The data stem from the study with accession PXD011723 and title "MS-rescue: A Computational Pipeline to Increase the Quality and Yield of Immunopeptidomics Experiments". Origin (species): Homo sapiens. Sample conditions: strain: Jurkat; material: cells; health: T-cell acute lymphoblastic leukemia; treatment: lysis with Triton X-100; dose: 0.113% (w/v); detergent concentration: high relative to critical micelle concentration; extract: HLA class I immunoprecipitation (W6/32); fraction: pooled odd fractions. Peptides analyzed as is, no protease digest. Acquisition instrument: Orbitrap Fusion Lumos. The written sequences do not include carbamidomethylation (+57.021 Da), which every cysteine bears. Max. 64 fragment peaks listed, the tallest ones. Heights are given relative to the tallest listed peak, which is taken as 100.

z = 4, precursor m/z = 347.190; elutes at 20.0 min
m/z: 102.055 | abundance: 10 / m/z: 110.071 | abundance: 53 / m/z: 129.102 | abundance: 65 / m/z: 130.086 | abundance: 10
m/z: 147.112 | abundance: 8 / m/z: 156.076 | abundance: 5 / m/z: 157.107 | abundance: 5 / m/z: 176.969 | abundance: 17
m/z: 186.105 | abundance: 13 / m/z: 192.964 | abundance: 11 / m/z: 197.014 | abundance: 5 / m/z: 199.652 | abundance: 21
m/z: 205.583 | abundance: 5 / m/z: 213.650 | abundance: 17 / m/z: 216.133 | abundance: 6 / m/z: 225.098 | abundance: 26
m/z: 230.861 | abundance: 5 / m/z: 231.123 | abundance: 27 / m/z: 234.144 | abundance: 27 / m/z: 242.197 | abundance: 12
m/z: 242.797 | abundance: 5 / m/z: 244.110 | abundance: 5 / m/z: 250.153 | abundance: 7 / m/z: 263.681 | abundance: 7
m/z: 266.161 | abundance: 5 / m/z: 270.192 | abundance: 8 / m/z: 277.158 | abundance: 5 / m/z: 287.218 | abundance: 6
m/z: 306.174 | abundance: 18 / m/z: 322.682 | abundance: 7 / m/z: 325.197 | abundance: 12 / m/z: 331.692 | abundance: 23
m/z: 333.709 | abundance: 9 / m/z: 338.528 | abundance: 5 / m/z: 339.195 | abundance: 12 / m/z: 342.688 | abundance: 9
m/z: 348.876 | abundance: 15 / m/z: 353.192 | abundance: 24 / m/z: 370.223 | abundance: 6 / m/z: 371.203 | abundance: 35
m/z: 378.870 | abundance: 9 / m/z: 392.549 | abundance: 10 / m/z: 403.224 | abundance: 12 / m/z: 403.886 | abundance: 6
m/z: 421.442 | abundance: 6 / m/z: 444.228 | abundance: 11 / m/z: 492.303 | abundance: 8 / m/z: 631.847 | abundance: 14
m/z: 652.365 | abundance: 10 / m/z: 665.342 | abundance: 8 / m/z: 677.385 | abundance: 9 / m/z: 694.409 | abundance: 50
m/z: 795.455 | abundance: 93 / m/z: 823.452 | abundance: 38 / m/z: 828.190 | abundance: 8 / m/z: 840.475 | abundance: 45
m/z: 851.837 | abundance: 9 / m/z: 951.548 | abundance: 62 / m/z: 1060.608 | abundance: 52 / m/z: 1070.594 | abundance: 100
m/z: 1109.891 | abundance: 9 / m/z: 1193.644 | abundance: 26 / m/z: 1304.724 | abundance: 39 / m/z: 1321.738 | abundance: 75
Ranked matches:
1. RIRM[Oxidation]ANEKHSK 0.99
Modified residues: oxidation on M4
Intensity explained: 37%
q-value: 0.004
Measured neutral mass: 1384.731 Da
Peak assignments: 129.102 [y1-H2O]; 951.548 [b8-CH4SO]; 110.071 [imm H]; 694.409 [b6-CH4SO]; 823.452 [b7-CH4SO]; 371.203 [y3]; 234.144 [y2]; 353.192 [y3-H2O]; 213.650 [b3^2]; 186.105 [y3^2]; 242.197 [a2]; 444.228 [b7^2]; 130.086 [y1-NH3]; 102.055 [imm E]; 342.688 [p-H2O^4]; 147.112 [y1]; 270.192 [b2]; 250.153 [y4^2]; 322.682 [b5^2]; 216.133 [y2-H2O]